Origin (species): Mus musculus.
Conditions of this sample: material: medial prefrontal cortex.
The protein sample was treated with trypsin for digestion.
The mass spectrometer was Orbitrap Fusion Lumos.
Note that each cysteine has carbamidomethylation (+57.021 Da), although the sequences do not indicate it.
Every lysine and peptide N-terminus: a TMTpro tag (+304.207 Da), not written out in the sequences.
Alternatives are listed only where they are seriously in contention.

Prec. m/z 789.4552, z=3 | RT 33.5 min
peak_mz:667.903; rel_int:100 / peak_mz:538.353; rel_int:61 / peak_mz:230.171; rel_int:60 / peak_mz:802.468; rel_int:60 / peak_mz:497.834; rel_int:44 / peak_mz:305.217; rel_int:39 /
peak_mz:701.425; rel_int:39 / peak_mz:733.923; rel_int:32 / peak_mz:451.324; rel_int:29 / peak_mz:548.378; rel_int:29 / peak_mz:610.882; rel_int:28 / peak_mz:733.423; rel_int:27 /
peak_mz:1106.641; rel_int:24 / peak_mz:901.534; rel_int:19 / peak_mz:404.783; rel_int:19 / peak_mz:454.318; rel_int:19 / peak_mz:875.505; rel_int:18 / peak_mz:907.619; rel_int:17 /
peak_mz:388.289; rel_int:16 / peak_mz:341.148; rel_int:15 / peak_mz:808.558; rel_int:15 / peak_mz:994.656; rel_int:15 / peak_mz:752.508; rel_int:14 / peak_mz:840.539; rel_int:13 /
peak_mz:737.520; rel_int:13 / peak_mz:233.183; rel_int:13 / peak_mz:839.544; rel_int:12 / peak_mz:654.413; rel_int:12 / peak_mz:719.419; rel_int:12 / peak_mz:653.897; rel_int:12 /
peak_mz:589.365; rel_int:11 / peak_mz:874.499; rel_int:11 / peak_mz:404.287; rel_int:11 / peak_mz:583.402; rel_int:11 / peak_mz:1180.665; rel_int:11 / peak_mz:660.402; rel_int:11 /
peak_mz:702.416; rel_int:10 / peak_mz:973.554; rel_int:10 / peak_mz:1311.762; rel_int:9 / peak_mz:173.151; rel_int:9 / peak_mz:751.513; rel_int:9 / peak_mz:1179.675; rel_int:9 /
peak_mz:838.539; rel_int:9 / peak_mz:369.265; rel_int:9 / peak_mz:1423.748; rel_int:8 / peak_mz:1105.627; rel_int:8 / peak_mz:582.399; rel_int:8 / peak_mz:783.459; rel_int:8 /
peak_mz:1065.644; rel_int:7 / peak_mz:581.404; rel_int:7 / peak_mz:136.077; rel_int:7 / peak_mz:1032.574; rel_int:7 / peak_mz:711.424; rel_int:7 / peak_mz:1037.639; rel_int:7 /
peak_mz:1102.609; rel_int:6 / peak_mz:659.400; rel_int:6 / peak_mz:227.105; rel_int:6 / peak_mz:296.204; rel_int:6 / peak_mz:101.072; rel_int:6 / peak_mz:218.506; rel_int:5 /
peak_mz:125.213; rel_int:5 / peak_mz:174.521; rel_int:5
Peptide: KAVSPENMVTYSK
Match confidence: 0.90
Also possible: nothing close
PTMs: only the fixed ones | Calculated monoisotopic mass: 2365.3497 Da | Precursor error: -2.5 ppm | Backbone bonds with an ion: 11 of 12 | Protein match: OX-2 membrane glycoprotein (Cd200, O54901) | Organism: Mus musculus | Measured neutral mass: 2365.344 Da
Fragment ions: 136.077 (immonium Y); 227.105 (internal PE); 305.217 (cleaved tag); 341.148 (internal PEN); 369.265 (b1++); 404.783 (b2++); 451.324 (y1); 454.318 (b3++); 497.834 (b4++); 538.353 (y2); 610.882 (b6++); 667.903 (b7++); 701.425 (y3); 733.423 (b8++); 733.923 (b8++ isotope); 737.520 (b1); 783.459 (precursor-H2O+++); 802.468 (y4); 808.558 (b2); 901.534 (y5); 907.619 (b3); 994.656 (b4); 1032.574 (y6)